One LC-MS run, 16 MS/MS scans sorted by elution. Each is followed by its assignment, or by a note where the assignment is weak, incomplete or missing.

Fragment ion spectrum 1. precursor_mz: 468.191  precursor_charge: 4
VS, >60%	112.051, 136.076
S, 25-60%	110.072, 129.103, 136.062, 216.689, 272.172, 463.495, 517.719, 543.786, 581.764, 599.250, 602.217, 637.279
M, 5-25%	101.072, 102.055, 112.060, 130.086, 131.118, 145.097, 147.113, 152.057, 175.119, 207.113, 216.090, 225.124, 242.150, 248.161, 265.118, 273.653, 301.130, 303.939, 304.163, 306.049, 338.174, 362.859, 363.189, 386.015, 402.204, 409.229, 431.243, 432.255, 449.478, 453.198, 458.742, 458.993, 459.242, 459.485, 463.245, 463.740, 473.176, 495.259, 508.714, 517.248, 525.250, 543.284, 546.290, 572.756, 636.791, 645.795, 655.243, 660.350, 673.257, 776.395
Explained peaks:
mz,ion
136.076,imm. Y
110.072,imm. H
272.172,y2
517.719,y8 2+
602.217,b5
599.250,y9 2+
673.257,b6
508.714,y8-H2O 2+
453.198,y7 2+
409.229,y3
175.119,y1
102.055,imm. E
473.176,b4
301.130,b2
546.290,y4
338.174,y5 2+
655.243,b6-H2O
Sequence: HYN(deam)GEAYEDDEHHPR (highly likely, 95%)
Theoretical neutral mass: 1868.7350 Da; Protein match: DnaJ homolog subfamily A member 1 (Dnaja1, P63037); Location: 375-389; Protein's organism: Mus musculus; Precursor neutral mass: 1868.735 Da; Stretches of unproven order: H1-Y2, N3-G4

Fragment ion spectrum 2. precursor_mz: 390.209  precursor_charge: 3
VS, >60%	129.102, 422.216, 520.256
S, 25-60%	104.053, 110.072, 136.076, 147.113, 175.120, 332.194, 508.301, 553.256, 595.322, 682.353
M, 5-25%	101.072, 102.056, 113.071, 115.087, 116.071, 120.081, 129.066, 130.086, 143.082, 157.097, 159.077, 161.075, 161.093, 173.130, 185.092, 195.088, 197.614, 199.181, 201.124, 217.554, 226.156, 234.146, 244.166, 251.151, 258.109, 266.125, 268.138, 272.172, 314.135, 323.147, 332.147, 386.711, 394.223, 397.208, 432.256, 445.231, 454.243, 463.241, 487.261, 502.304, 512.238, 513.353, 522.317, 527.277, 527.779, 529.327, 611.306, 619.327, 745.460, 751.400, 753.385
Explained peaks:
mz,ion
129.102,y1-H2O
110.072,imm. H
136.076,imm. Y
147.113,y1
332.147,b3
445.231,b4
130.086,y1-NH3
314.135,b3-H2O
611.306,y5
234.146,y2
512.238,y4
397.208,y3
195.088,b2
386.711,b7 2+
Sequence: HGHILVDYSK (almost certain, 99%)
Theoretical neutral mass: 1167.6037 Da; Precursor neutral mass: 1167.605 Da; Stretches of unproven order: H1-G2

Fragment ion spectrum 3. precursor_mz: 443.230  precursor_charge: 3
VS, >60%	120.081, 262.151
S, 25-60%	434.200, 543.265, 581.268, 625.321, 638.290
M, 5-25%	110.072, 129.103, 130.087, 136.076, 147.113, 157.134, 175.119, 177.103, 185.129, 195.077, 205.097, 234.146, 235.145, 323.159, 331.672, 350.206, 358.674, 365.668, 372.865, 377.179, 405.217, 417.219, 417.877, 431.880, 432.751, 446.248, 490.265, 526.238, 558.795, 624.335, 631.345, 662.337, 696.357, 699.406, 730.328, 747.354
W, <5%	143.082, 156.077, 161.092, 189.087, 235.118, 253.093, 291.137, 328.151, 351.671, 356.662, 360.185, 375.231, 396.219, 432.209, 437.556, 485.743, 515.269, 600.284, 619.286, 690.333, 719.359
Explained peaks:
mz,ion
120.081,imm. F
129.103,y1-H2O
372.865,y9 3+
147.113,y1
110.072,imm. H
405.217,y10 3+
130.087,y1-NH3
432.751,y7 2+
490.265,y8 2+
195.077,b2-NH3
558.795,y9 2+
234.146,y2
437.556,parent-NH3 3+
Sequence: NPHN(deam)DRFVLSK (highly likely, 90%)
Theoretical neutral mass: 1326.6680 Da; Protein match: Transketolase (Tkt, P40142); Location: 65-75; Protein's organism: Mus musculus; Precursor neutral mass: 1326.668 Da; Stretches of unproven order: D5-L9

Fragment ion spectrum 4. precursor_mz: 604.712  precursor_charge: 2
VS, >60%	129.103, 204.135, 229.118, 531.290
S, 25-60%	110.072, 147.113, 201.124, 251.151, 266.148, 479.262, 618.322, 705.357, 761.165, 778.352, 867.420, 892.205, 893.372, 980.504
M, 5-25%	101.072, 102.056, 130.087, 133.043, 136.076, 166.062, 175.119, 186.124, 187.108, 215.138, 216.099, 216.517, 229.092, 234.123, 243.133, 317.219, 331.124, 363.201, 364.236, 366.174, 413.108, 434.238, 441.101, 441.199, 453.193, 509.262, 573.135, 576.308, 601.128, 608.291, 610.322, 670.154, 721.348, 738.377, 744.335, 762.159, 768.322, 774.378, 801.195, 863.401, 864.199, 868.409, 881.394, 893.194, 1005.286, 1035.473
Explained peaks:
mz,ion
204.135,y2
129.103,y1-H2O
892.205,b6
110.072,imm. H
761.165,b5
147.113,y1
768.322,y6
133.043,imm. C(cam)
317.219,y3
130.087,y1-NH3
1005.286,b7
453.193,y7 2+
441.101,b3
601.128,b4
186.124,y2-H2O
608.291,y5
413.108,a3
573.135,a4
187.108,y2-NH3
Sequence: C(pyrocam)C(cam)HC(cam)C(cam)MLGK (highly likely, 90%)
Theoretical neutral mass: 1207.4065 Da; Protein match: Fibulin-1 (Fbln1, Q08879); Location: 109-117; Protein's organism: Mus musculus; Precursor neutral mass: 1207.409 Da; Stretches of unproven order: C1-C2

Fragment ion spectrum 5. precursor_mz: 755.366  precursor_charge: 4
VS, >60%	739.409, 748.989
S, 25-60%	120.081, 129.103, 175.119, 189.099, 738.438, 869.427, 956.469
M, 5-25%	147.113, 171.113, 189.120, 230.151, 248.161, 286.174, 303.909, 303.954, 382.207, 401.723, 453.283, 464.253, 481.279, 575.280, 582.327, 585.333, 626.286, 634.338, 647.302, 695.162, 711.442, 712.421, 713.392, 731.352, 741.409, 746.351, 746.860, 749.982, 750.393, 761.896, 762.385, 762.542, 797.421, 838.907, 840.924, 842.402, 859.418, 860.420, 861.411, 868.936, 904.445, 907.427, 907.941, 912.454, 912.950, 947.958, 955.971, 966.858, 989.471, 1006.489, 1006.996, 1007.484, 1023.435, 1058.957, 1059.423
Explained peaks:
mz,ion
120.081,imm. F
869.427,y17 2+
956.469,y19 2+
129.103,y1-H2O
860.420,y17-H2O 2+
912.950,y18 2+
147.113,y1
840.924,y16 2+
859.418,b8
248.161,y2
1006.996,y20 2+
761.896,y14 2+
634.338,y6
731.352,y7-H2O
230.151,b2
1006.489,b9
904.445,y18-NH3 2+
989.471,b9-NH3
947.958,y19-NH3 2+
842.402,b8-NH3
Sequence: TKSENGLEFTSSGSANTETTKVN(deam)GSLETK (more likely than not, 65%) / TKSENGLEFTSSGSAN(deam)TETTKVNGSLETK (less likely, 20%) / none of these (less likely, 15%)
Protein match: Non-selective voltage-gated ion channel VDAC1 (Vdac1, Q60932); Location: 46-74; Protein's organism: Mus musculus; Precursor neutral mass: 3017.435 Da

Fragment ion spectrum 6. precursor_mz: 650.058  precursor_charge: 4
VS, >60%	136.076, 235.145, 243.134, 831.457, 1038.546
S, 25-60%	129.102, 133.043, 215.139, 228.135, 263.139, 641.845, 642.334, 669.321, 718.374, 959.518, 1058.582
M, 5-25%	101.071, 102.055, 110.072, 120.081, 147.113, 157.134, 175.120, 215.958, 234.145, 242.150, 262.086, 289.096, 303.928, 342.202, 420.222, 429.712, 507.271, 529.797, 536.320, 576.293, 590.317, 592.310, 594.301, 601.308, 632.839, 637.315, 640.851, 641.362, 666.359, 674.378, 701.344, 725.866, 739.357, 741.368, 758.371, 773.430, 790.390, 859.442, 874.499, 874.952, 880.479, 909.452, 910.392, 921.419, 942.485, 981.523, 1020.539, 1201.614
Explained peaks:
mz,ion
136.076,imm. Y
133.043,imm. C(cam)
669.321,y12 2+
576.293,y10 2+
110.072,imm. H
594.301,b5
910.392,y8
725.866,y13 2+
175.120,y1
102.055,imm. E
101.071,imm. Q
739.357,b6-H2O
429.712,b7 2+
507.271,b4
790.390,y14 2+
Sequence: HQIQSYTC(cam)EIDALKGTN(deam)DSLM(ox)R (more likely than not, 70%) / none of these (less likely, 30%)
Precursor neutral mass: 2596.203 Da

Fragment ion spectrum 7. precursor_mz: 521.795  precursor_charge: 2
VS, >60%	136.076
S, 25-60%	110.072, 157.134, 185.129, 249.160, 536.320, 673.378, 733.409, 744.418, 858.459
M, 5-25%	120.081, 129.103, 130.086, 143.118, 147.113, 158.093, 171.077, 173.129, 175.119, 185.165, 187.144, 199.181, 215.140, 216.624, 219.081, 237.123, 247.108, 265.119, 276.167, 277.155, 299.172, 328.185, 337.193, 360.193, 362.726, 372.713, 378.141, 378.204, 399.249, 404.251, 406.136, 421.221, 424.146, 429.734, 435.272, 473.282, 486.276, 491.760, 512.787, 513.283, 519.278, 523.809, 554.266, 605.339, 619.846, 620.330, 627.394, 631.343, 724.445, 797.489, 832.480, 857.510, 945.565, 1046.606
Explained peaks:
mz,ion
157.134,a2
858.459,y7
110.072,imm. H
673.378,y5
185.129,b2
744.418,y6
536.320,y4
120.081,imm. F
429.734,y7 2+
175.119,y1
299.172,b3
337.193,y5 2+
486.276,y8 2+
513.283,parent-NH3 2+
435.272,y3
328.185,y5-H2O 2+
421.221,y7-NH3 2+
372.713,y6 2+
158.093,y1-NH3
512.787,parent-H2O 2+
Sequence: ALNAHTFLR (almost certain, 99%)
Theoretical neutral mass: 1041.5720 Da; Precursor neutral mass: 1041.575 Da; Stretches of unproven order: F7-L8

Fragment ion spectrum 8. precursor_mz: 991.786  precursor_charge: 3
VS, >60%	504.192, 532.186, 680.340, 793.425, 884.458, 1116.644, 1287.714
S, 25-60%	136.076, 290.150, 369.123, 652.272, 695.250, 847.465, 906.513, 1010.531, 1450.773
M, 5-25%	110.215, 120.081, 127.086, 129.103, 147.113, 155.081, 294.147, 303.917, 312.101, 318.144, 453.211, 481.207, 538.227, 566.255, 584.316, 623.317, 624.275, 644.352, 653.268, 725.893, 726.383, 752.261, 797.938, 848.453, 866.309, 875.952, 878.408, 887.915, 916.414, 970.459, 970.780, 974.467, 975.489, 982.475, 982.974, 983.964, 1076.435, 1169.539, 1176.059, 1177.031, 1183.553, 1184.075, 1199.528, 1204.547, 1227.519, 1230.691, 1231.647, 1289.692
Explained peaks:
mz,ion
970.459,parent-CH4SO 3+
147.113,y1
129.103,y1-H2O
155.081,b2
1176.059,y21 2+
887.915,y15 2+
294.147,y2
916.414,y16 2+
1204.547,y22 2+
1199.528,b13
566.255,b6
127.086,a2
1227.519,b24 2+
Sequence: GPEGPQGP(ox)P(ox)GHVGPP(ox)GP(ox)DEC(cam)EILDIIM(ox)K (less likely, 15%) / GPEGPQGP(ox)P(ox)GHVGP(ox)P(ox)GPDEC(cam)EILDIIM(ox)K (less likely, 15%) / none of these (more likely than not, 70%)
Precursor neutral mass: 2972.336 Da

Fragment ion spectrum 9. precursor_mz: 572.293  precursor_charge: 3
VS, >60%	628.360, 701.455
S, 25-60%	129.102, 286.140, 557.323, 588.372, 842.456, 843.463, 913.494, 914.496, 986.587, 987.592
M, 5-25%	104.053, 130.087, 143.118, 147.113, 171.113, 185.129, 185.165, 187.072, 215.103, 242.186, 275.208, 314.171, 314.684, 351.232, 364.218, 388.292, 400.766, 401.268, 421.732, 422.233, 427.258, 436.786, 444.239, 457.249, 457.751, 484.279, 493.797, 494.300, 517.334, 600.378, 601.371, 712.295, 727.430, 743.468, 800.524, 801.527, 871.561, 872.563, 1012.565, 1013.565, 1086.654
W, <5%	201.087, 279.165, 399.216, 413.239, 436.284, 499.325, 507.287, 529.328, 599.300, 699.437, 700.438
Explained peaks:
mz,ion
129.102,y1-H2O
147.113,y1
242.186,y2-H2O
104.053,imm. M
743.468,y7
427.258,y8-H2O 2+
130.087,y1-NH3
712.295,b6
Sequence: ELHC(cam)TAMQLAADLLK selected as M+1 (about even, 45%) / none of these (about even, 55%)
Precursor neutral mass: 1713.857 Da (M+1 peak)

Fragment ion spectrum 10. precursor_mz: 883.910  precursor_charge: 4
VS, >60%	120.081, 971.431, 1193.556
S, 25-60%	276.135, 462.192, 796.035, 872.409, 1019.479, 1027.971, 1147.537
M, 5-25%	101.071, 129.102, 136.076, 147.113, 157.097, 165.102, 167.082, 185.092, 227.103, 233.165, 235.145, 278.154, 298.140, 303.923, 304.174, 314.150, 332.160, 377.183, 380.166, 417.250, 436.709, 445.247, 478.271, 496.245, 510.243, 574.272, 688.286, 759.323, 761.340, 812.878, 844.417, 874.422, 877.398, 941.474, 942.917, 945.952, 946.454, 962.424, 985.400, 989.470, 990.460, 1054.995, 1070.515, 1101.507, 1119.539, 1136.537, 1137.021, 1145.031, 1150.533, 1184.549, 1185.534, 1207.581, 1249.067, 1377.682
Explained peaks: nothing assigned
Sequence: no reliable match
Precursor neutral mass: 3531.611 Da

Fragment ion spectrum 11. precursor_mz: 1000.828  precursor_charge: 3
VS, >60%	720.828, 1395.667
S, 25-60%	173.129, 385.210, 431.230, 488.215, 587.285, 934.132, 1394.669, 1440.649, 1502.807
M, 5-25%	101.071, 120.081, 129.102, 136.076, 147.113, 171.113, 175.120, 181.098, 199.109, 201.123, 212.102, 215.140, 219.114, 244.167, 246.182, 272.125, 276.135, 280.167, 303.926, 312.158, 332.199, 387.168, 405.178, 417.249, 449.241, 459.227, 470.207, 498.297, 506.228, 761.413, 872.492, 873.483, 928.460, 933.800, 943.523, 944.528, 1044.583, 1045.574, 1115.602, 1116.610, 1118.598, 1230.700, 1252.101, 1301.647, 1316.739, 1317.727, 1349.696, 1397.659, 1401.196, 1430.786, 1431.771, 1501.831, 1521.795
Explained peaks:
mz,ion
934.132,y23 3+
173.129,a2
136.076,imm. Y
246.182,y2
201.123,b2
1252.101,y20 2+
147.113,y1
129.102,y1-H2O
498.297,b5
280.167,b3-H2O
1301.647,y21 2+
120.081,imm. F
1349.696,y11
Sequence: SIPTVNENLEN(deam)YYLEVNELEKFDVK (less likely, 25%) / SIPTVN(deam)ENLENYYLEVNELEKFDVK (less likely, 25%) / SIPTVNEN(deam)LENYYLEVNELEKFDVK (less likely, 25%) / none of these (less likely, 25%)
Precursor neutral mass: 2999.462 Da

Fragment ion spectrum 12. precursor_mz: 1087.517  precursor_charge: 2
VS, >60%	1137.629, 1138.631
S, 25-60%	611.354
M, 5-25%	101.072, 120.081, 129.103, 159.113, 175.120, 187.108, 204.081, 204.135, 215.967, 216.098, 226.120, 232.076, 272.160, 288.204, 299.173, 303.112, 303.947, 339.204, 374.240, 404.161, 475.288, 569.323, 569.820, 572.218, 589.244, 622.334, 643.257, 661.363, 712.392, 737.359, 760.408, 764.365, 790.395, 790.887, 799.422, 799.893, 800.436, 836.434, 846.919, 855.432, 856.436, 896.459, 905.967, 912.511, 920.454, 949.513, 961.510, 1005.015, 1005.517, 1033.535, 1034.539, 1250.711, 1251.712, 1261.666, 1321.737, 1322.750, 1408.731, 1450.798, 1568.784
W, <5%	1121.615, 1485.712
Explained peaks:
mz,ion
1034.539,y10 M+1
920.454,y9
1033.535,y10
129.103,y1-H2O
204.135,y2
120.081,imm. F
374.240,y4
187.108,b2
475.288,y5
101.072,imm. Q
159.113,a2
Sequence: SVSQGFC(cam)FN(deam)ILC(cam)VGETGLGK (highly likely, 85%) / none of these (less likely, 15%)
Theoretical neutral mass: 2173.0184 Da; Protein match: Septin-6 (Septin6, Q9R1T4); Location: 36-55; Protein's organism: Mus musculus; Precursor neutral mass: 2173.019 Da; Stretches of unproven order: S1-V2, S3-I10, C12-E15, G17-L18, G19-K20

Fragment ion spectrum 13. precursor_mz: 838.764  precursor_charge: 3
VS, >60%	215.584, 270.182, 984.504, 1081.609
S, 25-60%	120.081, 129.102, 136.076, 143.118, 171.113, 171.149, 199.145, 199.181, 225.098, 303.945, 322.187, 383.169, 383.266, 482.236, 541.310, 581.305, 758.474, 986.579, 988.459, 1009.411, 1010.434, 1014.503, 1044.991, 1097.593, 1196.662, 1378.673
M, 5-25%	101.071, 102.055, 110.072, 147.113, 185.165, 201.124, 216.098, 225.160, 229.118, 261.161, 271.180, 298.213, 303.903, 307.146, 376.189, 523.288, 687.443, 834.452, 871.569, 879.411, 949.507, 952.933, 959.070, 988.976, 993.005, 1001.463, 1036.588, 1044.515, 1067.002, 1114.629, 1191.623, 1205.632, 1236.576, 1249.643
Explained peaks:
mz,ion
129.102,y1-H2O
136.076,imm. Y
199.181,a2
986.579,y10
1014.503,y19-NH3 2+
758.474,y8
101.071,imm. Q
687.443,y7
147.113,y1
376.189,b7 2+
110.072,imm. H
871.569,y9
102.055,imm. E
1114.629,y11
Sequence: ILQN(deam)SHGVEEEYQDLASALGLVK (about even, 55%) / ILQNSHGVEEEYQDLASALGLVK selected as M+1 (less likely, 15%) / ILQ(deam)NSHGVEEEYQDLASALGLVK (less likely, 5%) / ILQNSHGVEEEYQ(deam)DLASALGLVK (less likely, 5%) / none of these (less likely, 20%)
Protein match: Rho guanine nucleotide exchange factor 2 (Arhgef2, Q60875); Location: 402-424; Protein's organism: Mus musculus; Precursor neutral mass: 2513.270 Da

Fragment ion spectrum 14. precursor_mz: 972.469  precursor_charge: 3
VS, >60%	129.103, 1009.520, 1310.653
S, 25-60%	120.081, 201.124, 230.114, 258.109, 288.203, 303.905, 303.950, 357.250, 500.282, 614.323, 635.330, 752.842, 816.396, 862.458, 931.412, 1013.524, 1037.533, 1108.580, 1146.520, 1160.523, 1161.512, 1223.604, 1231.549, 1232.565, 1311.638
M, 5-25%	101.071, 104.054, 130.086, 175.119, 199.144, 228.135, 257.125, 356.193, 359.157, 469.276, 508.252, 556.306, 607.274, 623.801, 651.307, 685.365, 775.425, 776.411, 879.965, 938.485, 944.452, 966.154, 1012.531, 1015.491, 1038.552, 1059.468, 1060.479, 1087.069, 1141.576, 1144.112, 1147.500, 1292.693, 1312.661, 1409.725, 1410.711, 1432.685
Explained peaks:
mz,ion
1009.520,y9
129.103,y1-H2O
1310.653,y12
357.250,y3
862.458,y8
201.124,a2
120.081,imm. F
1223.604,y11
752.842,b13 2+
1146.520,b10
1108.580,y10
1015.491,b9
101.071,imm. Q
775.425,y7
359.157,int. TQE
556.306,b5
1409.725,y13
104.054,imm. M
508.252,b9 2+
944.452,b8
130.086,y1-NH3
Sequence: DLKAQMQEAMTQEVSDVFSDTTTPIK selected as M+2 (highly likely, 90%)
Theoretical neutral mass: 2912.3783 Da; Protein match: Vinculin (Vcl, Q64727); Location: 582-607; Protein's organism: Mus musculus; Precursor neutral mass: 2914.385 Da (M+2 peak); Stretches of unproven order: D1-Q5, M6-E8, T11-E13, D20-T23, P24-K26

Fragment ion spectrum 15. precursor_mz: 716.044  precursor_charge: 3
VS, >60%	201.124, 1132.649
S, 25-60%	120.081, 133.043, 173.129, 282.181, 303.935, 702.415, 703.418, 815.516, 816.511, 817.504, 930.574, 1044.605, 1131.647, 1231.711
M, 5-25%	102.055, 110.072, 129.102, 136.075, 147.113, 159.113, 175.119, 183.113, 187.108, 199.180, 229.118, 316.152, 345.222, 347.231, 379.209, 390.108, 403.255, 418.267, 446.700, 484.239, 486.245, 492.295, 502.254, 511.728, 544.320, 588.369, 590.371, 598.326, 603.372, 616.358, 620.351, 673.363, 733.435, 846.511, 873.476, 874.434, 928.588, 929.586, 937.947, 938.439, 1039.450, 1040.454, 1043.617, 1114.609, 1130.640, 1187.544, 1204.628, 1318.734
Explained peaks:
mz,ion
120.081,imm. F
1318.734,y11-H2O
733.435,y6
620.351,y5
175.119,y1
846.511,y7
102.055,imm. E
1040.454,b10 M+1
492.295,y4
110.072,imm. H
1039.450,b10
379.209,y3
446.700,b9-H2O 2+
Sequence: HGVMPSAETEFLLIQIFGR selected as M+1 (highly likely, 85%) / none of these (less likely, 15%)
Theoretical neutral mass: 2144.1088 Da; Protein match: Evolutionarily conserved signaling intermediate in Toll pathway, mitochondrial (Ecsit, Q9QZH6); Location: 171-189; Protein's organism: Mus musculus; Precursor neutral mass: 2145.110 Da (M+1 peak); Stretches of unproven order: H1-E10, F11-L12, F17-G18

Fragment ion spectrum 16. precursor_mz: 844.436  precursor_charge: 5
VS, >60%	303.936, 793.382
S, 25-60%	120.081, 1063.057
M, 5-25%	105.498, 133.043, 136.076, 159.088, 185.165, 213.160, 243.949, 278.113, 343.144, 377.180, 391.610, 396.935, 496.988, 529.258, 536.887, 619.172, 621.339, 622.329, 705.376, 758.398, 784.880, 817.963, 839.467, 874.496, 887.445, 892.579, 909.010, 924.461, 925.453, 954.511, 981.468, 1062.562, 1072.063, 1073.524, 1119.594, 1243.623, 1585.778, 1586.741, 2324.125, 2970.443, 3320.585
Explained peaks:
mz,ion
793.382,y13 2+
120.081,imm. F
1063.057,b19-NH3 2+
1073.524,y8
817.963,b15 2+
136.076,imm. Y
874.496,b16 2+
1062.562,b19-H2O 2+
758.398,y6
529.258,y13 3+
954.511,b17 2+
377.180,int. NYV
213.160,b2
981.468,y16 2+
1585.778,y13
784.880,y13-NH3 2+
1243.623,y10
278.113,int. NY
621.339,y5
133.043,imm. C(cam)
343.144,int. PNM
185.165,a2
924.461,y15 2+
1119.594,b20-NH3 2+
887.445,y7
Sequence: LVVTNLDKLHTALSELC(cam)FSINYVPNMAVWEHTFTPR selected as M+2 (highly likely, 90%)
Theoretical neutral mass: 4215.1285 Da; Protein match: Nck-associated protein 1 (Nckap1, P28660); Location: 670-705; Protein's organism: Mus musculus; Precursor neutral mass: 4217.144 Da (M+2 peak); Stretches of unproven order: L1-V2, V3-E15, F18-I20, Y22-V23, P24-M26, A27-V28, T32-R36

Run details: The sample was obtained from Mus musculus. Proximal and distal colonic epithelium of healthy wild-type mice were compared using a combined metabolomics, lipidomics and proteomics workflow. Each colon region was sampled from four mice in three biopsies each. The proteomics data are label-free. Digestion enzyme: trypsin. Measured on Q Exactive HF-X (HCD).